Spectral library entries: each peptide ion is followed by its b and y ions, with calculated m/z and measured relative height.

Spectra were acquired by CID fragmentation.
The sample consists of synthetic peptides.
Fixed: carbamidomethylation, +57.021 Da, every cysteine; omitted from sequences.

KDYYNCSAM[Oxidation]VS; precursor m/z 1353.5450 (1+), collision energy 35
407.193=1% (b3)
423.191=1% (y4)
510.223=1% (y5)
570.256=1% (b4)
670.253=1% (y6)
684.299=5% (b5)
784.296=4% (y7)
844.329=9% (b6)
931.361=8% (b7)
947.360=2% (y8)
1002.399=30% (b8)
1110.423=4% (y9)
1149.434=22% (b9)
1225.450=1% (y10)
1248.502=100% (b10)

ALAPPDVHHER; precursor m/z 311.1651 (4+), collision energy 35
88.063=1% (y1^2)
147.745=1% (y3^3)
152.584=1% (y2^2)
175.119=1% (y1)
185.128=11% (b2)
193.431=1% (y4^3)
221.114=1% (y3^2)
226.454=5% (y5^3)
256.166=2% (b3)
289.643=2% (y4^2)
297.147=1% (y7^3)
304.162=2% (y2)
329.498=18% (y8^3)
339.178=10% (y5^2)
353.177=100% (y9^3)
353.218=100% (b4)
356.514=1% (b10^3)
390.872=4% (y10^3)
396.691=14% (y6^2)
401.216=1% (b8^2)
441.220=1% (y3)
445.217=21% (y7^2)
450.271=1% (b5)
469.746=1% (b9^2)
493.744=3% (y8^2)
529.262=1% (y9^2)
534.267=1% (b10^2)
565.298=1% (b6)
578.279=1% (y4)
585.804=1% (y10^2)
677.348=1% (y5)
792.375=1% (y6)

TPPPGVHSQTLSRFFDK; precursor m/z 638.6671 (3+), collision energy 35
199.108=2% (b2)
205.108=1% (y3^2)
262.140=1% (y2)
296.160=1% (b3)
387.201=1% (b8^2)
393.213=1% (b4)
400.208=1% (y6^2)
409.208=1% (y3)
450.235=4% (b5)
451.230=2% (b9^2)
501.754=1% (b10^2)
507.274=2% (y8^2)
549.303=1% (b6)
556.277=2% (y4)
558.296=1% (b11^2)
571.304=2% (y9^2)
601.812=3% (b12^2)
614.820=6% (y10^2)
683.349=2% (y11^2)
686.362=2% (b7)
712.378=1% (y5)
732.883=6% (y12^2)
753.397=1% (b14^2)
761.394=3% (y13^2)
773.394=1% (b8)
799.410=2% (y6)
809.920=17% (y14^2)
826.931=2% (b15^2)
858.447=100% (y15^2)
884.444=4% (b16^2)
901.453=2% (b9)
906.973=1% (y16^2)
912.494=1% (y7)
1002.500=1% (b10)
1013.541=1% (y8)
1115.584=1% (b11)
1141.600=1% (y9)
1228.632=1% (y10)
1365.691=1% (y11)
1464.759=1% (y12)
1521.781=1% (y13)

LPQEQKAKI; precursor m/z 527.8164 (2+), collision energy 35
211.144=2% (b2)
260.197=5% (y2)
294.197=1% (y5^2)
331.234=4% (y3)
339.203=1% (b3)
398.222=1% (b7^2)
422.748=7% (y7^2)
459.329=4% (y4)
462.269=50% (b8^2)
468.245=4% (b4)
471.274=100% (y8^2)
587.388=4% (y5)
596.304=4% (b5)
716.430=5% (y6)
724.399=5% (b6)
795.436=9% (b7)
844.489=7% (y7)
923.531=1% (b8)
941.541=2% (y8)

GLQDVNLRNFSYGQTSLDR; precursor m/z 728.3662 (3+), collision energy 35
245.635=3% (y4^2)
290.146=9% (y2)
296.158=2% (y5^2)
299.171=6% (b3)
360.188=3% (y6^2)
388.698=2% (y7^2)
403.230=25% (y3)
414.198=8% (b4)
448.751=5% (b8^2)
470.230=33% (y8^2)
490.262=40% (y4)
505.773=9% (b9^2)
513.267=17% (b5)
579.307=32% (b10^2)
591.310=61% (y5)
622.823=56% (b11^2)
627.310=4% (b6)
644.302=17% (y11^2)
704.354=54% (b12^2)
719.368=87% (y6)
722.352=16% (y12^2)
740.394=5% (b7)
776.390=100% (y7)
778.894=23% (y13^2)
796.894=45% (b14^2)
835.916=64% (y14^2)
847.418=40% (b15^2)
885.450=22% (y15^2)
890.934=8% (b16^2)
896.495=13% (b8)
939.453=60% (y8)
942.964=93% (y16^2)
1004.990=15% (b18^2)
1006.993=23% (y17^2)
1010.538=8% (b9)
1026.485=36% (y9)
1063.535=6% (y18^2)
1157.606=6% (b10)
1173.553=3% (y10)
1244.638=22% (b11)
1287.596=7% (y11)
1407.702=1% (b12)
1464.723=2% (b13)

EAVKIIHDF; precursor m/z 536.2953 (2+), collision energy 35
166.086=38% (y1)
201.087=11% (b2)
266.132=1% (y4^2)
271.171=1% (b5^2)
281.113=67% (y2)
300.155=12% (b3)
327.713=1% (b6^2)
396.242=23% (b7^2)
418.172=43% (y3)
428.250=3% (b4)
436.255=31% (y7^2)
453.756=100% (b8^2)
471.774=27% (y8^2)
531.256=2% (y4)
541.334=1% (b5)
644.340=29% (y5)
654.419=20% (b6)
772.435=29% (y6)
791.477=23% (b7)
871.504=15% (y7)
906.504=3% (b8)
942.541=2% (y8)

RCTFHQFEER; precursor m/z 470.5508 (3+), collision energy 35
159.073=1% (b2^2)
175.119=19% (y1)
217.106=1% (y3^2)
283.131=3% (b4^2)
304.162=52% (y2)
317.139=1% (b2)
351.661=28% (b5^2)
354.669=5% (y5^2)
415.690=56% (b6^2)
418.187=9% (b3)
423.199=12% (y6^2)
433.204=39% (y3)
489.224=9% (b7^2)
496.733=1% (y7^2)
547.257=5% (y8^2)
553.745=60% (b8^2)
565.255=48% (b4)
580.273=100% (y4)
618.267=7% (b9^2)
627.272=7% (y9^2)
702.314=40% (b5)
708.331=30% (y5)
830.373=5% (b6)
845.390=3% (y6)